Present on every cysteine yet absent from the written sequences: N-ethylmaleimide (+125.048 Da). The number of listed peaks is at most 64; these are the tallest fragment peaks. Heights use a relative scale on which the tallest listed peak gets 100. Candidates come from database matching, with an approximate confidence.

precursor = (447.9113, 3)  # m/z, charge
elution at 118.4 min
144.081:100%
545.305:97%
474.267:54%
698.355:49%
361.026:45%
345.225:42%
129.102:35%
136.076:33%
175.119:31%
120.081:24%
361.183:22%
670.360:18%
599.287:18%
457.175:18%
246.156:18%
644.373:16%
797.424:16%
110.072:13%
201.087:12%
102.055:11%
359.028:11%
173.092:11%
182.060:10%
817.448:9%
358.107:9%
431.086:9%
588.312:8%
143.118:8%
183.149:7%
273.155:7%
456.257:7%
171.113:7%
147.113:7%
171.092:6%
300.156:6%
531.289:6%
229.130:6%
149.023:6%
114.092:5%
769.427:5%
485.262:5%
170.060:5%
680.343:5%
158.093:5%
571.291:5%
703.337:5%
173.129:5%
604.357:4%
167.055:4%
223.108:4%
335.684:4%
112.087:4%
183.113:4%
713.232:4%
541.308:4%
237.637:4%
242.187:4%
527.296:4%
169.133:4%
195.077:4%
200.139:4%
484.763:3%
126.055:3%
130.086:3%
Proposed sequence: KICEVVAEVAR - firm
Backbone bonds with an ion: 8 of 10; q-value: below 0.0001; Protein match: FI07923p (Karybeta3, Q9VN44); Species: Drosophila melanogaster; Order not fixed by the main ion series: K1-I2, C3-E4
Fragment matches:
102.055  imm E
112.087  imm R-NH3
143.118  internal VA-CO
158.093  y1-NH3
171.113  internal VA
173.092  internal AE-CO
175.119  y1
201.087  internal AE
229.130  y2-NH3
237.637  y4++
242.187  b2
246.156  y2
273.155  y5++
300.156  internal VAE
345.225  y3
358.107  internal CE
456.257  y4-H2O
457.175  internal CEV
474.267  y4
527.296  y5-H2O
545.305  y5
571.291  a4
599.287  b4
644.373  y6
670.360  a5
680.343  b5-H2O
698.355  b5
769.427  a6
797.424  b6

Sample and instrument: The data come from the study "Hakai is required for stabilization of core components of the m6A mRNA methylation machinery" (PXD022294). Organism of origin: Drosophila melanogaster. Recorded for this sample: strain: S2R+; material: cells; genotype: control knockdown (lacZ dsRNA). Cleavage enzyme: trypsin. Spectra were acquired by HCD fragmentation; the instrument was Q Exactive Plus.